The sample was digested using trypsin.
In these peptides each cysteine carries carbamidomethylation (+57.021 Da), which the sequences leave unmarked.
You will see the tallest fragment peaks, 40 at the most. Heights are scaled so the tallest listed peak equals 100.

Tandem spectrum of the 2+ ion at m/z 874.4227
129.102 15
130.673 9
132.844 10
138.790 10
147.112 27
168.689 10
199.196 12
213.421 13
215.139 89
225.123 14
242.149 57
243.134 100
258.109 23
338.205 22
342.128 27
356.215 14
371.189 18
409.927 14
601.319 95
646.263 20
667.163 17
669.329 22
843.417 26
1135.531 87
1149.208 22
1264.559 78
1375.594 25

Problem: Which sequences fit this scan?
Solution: ELIQEYEQNPDEIK (prob. 99%)

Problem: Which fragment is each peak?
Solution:
147.112,y_1
601.319,y_5
843.417,y_7
1135.531,y_9
1264.559,y_10
243.134,b_2
356.215,b_3
129.102,y_1-H2O
1375.594,y_11-NH3
225.123,b_2-H2O
338.205,b_3-H2O
215.139,a_2
242.149,int IQ
258.109,int QE
342.128,int PDE
371.189,int IQE